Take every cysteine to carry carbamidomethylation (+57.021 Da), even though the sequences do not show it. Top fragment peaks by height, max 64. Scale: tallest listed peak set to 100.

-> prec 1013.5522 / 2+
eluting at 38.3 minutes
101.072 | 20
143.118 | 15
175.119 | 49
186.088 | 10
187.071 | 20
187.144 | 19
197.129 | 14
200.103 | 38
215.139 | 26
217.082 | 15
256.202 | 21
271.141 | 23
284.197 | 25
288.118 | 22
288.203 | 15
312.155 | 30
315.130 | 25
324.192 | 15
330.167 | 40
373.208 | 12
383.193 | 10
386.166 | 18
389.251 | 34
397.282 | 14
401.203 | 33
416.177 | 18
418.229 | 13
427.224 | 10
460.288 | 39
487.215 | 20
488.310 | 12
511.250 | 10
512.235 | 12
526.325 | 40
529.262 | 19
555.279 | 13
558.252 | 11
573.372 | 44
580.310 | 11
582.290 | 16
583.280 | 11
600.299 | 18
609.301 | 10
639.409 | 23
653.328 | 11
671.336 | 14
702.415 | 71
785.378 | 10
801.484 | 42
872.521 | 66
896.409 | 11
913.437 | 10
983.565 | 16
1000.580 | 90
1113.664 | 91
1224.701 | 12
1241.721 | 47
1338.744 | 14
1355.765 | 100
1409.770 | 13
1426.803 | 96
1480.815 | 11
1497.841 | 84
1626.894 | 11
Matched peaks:
175.119	y1 +R
288.203	y2 +L
389.251	y3 +T
460.288	y4 +A
573.372	y5 +L
702.415	y6 +E
801.484	y7 +V
872.521	y8 +A
1000.580	y9 +Q
1113.664	y10 +L
1241.721	y11 +Q
1355.765	y12 +N
1426.803	y13 +A
1497.841	y14 +A
215.139	b2 +LT
330.167	b3 +D
401.203	b4 +A
529.262	b5 +Q
600.299	b6 +A
671.336	b7 +A
785.378	b8 +N
913.437	b9 +Q
1224.701	y11-NH3
1338.744	y12-NH3
1409.770	y13-NH3
1480.815	y14-NH3
197.129	b2-H2O
312.155	b3-H2O
383.193	b4-H2O
511.250	b5-H2O
512.235	b5-NH3
582.290	b6-H2O
653.328	b7-H2O
896.409	b9-NH3
187.144	a2
373.208	a4
186.088	internal AN
187.071	internal DA
200.103	internal AQ
217.082	internal TD
271.141	internal AQA
288.118	internal TDA
315.130	internal DAQ
386.166	internal DAQA
416.177	internal TDAQ
101.072	immonium Q
ID: LTDAQAANQLQAVELATLR
ID confidence: almost certain, 99%
Next best: none found
Mods: none | Calculated mass: 2025.0855 Da | Mass error: +2.2 ppm | Intensity explained: 83% | From protein: Kfra protein (A1356_16000, A0AA91DBQ0) | Position in protein: 158-176

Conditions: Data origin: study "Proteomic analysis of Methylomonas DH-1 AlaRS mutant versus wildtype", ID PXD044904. The origin of the sample is Methylomonas sp. Cell lysate proteins (100 µg) in TEAB reduced with DTT, alkylated with IAA, trypsin-digested, desalted on Oasis HLB; nanoLC on PepMap C18 50 cm, 130 min gradient; Q Exactive Plus positive mode, data-dependent top 12. Conditions of this sample: strain: DH-1; material: cells; medium: nitrate mineral salts medium with 20% methane. Cleaved with trypsin. Acquired on Q Exactive Plus with HCD.